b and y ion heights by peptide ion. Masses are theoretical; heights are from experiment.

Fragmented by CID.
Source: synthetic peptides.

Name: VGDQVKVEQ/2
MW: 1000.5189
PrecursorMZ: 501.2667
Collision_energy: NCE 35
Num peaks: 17
147.076 9 y1
157.097 3 b2
272.124 12 b3
276.119 8 y2
365.708 2 y6++
375.187 7 y3
400.183 29 b4
423.222 27 y7++
428.232 10 b8++
451.733 8 y8++
602.351 38 y5
627.346 12 b6
726.414 34 b7
730.409 17 y6
845.436 19 y7
855.457 100 b8
902.458 20 y8

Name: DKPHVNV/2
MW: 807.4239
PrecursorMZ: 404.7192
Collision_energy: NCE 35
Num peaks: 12
232.129 21 y2
244.129 12 b2
289.158 8 b5++
331.198 10 y3
346.180 85 b6++
347.206 61 y6++
468.257 4 y4
478.241 20 b4
565.309 100 y5
577.309 33 b5
691.352 8 b6
693.404 2 y6

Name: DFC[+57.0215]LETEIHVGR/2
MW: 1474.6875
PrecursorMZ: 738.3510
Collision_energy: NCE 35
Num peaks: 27
232.140 12 y2
263.103 4 b2
331.209 21 y3
406.225 2 y7++
423.133 26 b3
468.268 57 y4
470.746 1 y8++
527.288 8 y9++
536.217 7 b4
573.250 100 b9++
581.352 36 y5
607.303 45 y10++
622.784 6 b10++
651.295 5 b11++
665.260 17 b5
680.838 45 y11++
710.394 50 y6
766.308 11 b6
811.442 66 y7
895.350 10 b7
940.485 73 y8
1008.434 10 b8
1053.569 35 y9
1145.493 72 b9
1213.599 10 y10
1244.562 30 b10
1301.583 5 b11

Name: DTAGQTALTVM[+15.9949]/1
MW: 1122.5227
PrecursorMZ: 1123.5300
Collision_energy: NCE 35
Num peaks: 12
473.199 2 b5
479.253 17 y4
550.291 10 y5
574.247 5 b6
645.284 17 b7
651.338 10 y6
758.368 78 b8
779.397 2 y7
836.418 10 y8
859.416 59 b9
907.455 7 y9
958.484 100 b10

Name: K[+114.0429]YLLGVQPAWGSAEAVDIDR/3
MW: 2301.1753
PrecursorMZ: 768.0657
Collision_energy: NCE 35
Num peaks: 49
260.150 1 b3++
290.146 10 y2
345.203 1 b5++
394.737 3 b6++
403.230 13 y3
406.208 4 b2
409.206 2 y7++
444.725 3 y8++
458.766 9 b7++
488.241 2 y9++
507.293 5 b8++
516.751 4 y10++
518.257 65 y4
519.293 27 b3
542.811 16 b9++
609.791 26 y11++
617.325 59 y5
632.377 18 b4
635.851 66 b10++
645.310 3 y12++
664.362 23 b11++
688.362 54 y6
689.398 32 b5
693.836 100 y13++
707.878 20 b12++
743.396 38 b13++
757.865 14 y14++
788.466 47 b6
807.400 17 y15++
817.405 62 y7
835.910 19 y16++
843.436 44 b15++
888.442 27 y8
892.452 30 y17++
916.525 77 b7
948.994 5 y18++
950.484 17 b17++
975.474 25 y9
1007.026 7 b18++
1013.578 2 b8
1030.526 5 y19++
1032.496 83 y10
1064.539 4 b19++
1084.615 20 b9
1218.575 19 y11
1270.694 7 b10
1289.612 2 y12
1327.716 1 b11
1386.665 9 y13

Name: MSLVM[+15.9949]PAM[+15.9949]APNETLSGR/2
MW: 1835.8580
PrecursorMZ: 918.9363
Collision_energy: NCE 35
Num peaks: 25
319.172 2 y3
332.164 2 b3
431.232 2 b4
432.257 2 y4
533.304 4 y5
578.268 11 b5
630.306 8 y12++
662.347 2 y6
703.824 19 y13++
746.358 2 b7
753.358 6 y14++
809.900 7 y15++
853.416 2 y16++
873.442 29 y8
893.393 11 b8
944.480 28 y9
964.430 11 b9
1091.515 7 y10
1162.552 3 y11
1259.605 100 y12
1304.568 2 b12
1405.616 2 b13
1406.640 18 y13
1518.700 4 b14
1605.732 2 b15

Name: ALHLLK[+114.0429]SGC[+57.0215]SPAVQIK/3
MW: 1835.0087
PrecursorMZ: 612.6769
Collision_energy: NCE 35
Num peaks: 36
185.128 2 b2
260.197 5 y2
322.187 25 b3
328.211 18 y6++
371.727 11 y7++
388.255 11 y3
395.750 16 b6++
435.271 20 b4
439.266 9 b7++
451.742 11 y8++
467.777 14 b8++
480.253 7 y9++
487.324 7 y4
523.769 14 y10++
547.792 25 b9++
548.355 59 b5
558.361 14 y5
591.308 73 b10++
639.835 2 b11++
644.838 23 y11++
655.414 100 y6
675.353 5 b12++
701.380 27 y12++
724.888 14 b13++
742.446 50 y7
757.922 20 y13++
788.917 16 b14++
790.493 20 b6
826.451 34 y14++
845.459 18 b15++
877.525 7 b7
902.476 14 y8
934.547 5 b8
959.498 16 y9
1046.530 9 y10
1181.609 5 b10

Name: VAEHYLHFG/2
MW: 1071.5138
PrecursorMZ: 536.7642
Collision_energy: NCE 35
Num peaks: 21
171.113 4 b2
223.108 26 y2
300.155 3 b3
300.642 2 b5++
318.661 1 y5++
357.184 2 b6++
360.167 17 y3
387.190 28 y6++
425.714 100 b7++
437.214 14 b4
451.711 32 y7++
473.251 15 y4
487.230 54 y8++
499.248 94 b8++
600.278 12 b5
636.314 24 y5
713.362 25 b6
773.373 22 y6
850.421 61 b7
902.416 15 y7
973.453 5 y8

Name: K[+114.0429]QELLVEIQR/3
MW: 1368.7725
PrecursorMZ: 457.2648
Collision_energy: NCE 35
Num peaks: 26
175.119 13 y1
186.106 1 b2++
208.634 4 y3++
250.627 1 b3++
273.156 12 y4++
303.178 26 y2
307.169 4 b4++
322.690 62 y5++
363.711 55 b5++
371.204 16 b2
379.232 36 y6++
413.245 78 b6++
416.262 52 y3
435.774 22 y7++
477.766 45 b7++
500.246 7 b3
534.308 30 b8++
545.304 100 y4
564.325 17 y9++
598.338 21 b9++
613.330 28 b4
644.373 40 y5
726.414 55 b5
757.457 2 y6
825.483 13 b6
954.525 7 b7

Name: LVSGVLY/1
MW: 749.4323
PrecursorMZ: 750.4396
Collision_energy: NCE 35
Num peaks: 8
295.165 5 y2
357.213 32 b4
394.234 1 y3
451.255 3 y4
456.282 60 b5
538.287 21 y5
569.366 100 b6
637.356 1 y6

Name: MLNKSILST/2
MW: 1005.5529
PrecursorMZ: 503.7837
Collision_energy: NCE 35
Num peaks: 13
207.098 29 y2
245.132 25 b2
320.182 8 y3
359.175 4 b3
400.739 8 b7++
444.255 50 b8++
487.270 12 b4
648.393 8 y6
687.386 29 b6
762.436 67 y7
800.470 100 b7
875.520 8 y8
887.502 29 b8